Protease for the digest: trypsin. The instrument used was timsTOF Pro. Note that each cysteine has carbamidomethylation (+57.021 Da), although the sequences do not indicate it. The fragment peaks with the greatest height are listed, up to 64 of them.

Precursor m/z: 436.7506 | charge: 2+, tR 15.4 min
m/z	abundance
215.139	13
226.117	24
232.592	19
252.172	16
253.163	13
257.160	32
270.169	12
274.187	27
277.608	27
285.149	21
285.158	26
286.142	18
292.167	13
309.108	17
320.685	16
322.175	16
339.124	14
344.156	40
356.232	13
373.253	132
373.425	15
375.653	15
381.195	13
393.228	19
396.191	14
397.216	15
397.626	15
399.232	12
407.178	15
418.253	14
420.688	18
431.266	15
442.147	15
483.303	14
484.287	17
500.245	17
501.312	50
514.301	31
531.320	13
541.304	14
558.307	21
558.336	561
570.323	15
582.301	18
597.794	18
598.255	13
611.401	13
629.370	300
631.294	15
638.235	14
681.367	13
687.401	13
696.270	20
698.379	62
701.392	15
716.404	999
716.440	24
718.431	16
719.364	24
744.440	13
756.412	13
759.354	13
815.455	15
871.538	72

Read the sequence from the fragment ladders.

Charge 2+ and m/z 436.7506 put the neutral mass of the precursor at 871.487 Da.

y series, reading in from the C-terminus, initial value water plus a proton (19.018):
y2 274.187: +255.169 = perhaps R + V (order unknown)
y3 373.253: +99.066 = V
y4 501.312: +128.059 = Q
y5 558.336: +57.024 = G
y6 629.370: +71.034 = A
y7 716.404: +87.034 = S
From the last y ion to the whole peptide (MH+): 156.09 = perhaps R, or G + V (order unknown)

Reading the b ions from the N-terminus, with a proton (1.007) as the start:
b(n) 500.245: +499.238 = a gap of unknown composition
b(n) 698.379: +198.134 = a mass that would fit V + V
(MH+ - H2O) less the final b ion: 156.10 = R

Joining the ladders at b 698.379 and y 274.187: 99.06 = V

These steps get as far as (156.09 Da)SAGQVVR, leaving the gaps open.

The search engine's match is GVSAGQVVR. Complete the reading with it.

Gap 156.09 -> GV (156.090)
The peptide's calculated mass is 871.488 Da.

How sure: 99%
What each peak is: 716.404 is y7, 558.336 is y5, 629.370 is y6, 373.253 is y3, 698.379 is b8, 501.312 is y4, 344.156 is int. SAGQ, 257.160 is y2-NH3, 274.187 is y2, 226.117 is b3-H2O, 484.287 is y4-NH3, 500.245 is b6, 483.303 is y4-H2O, 541.304 is y5-NH3, 356.232 is y3-NH3, 399.232 is y8-H2O^2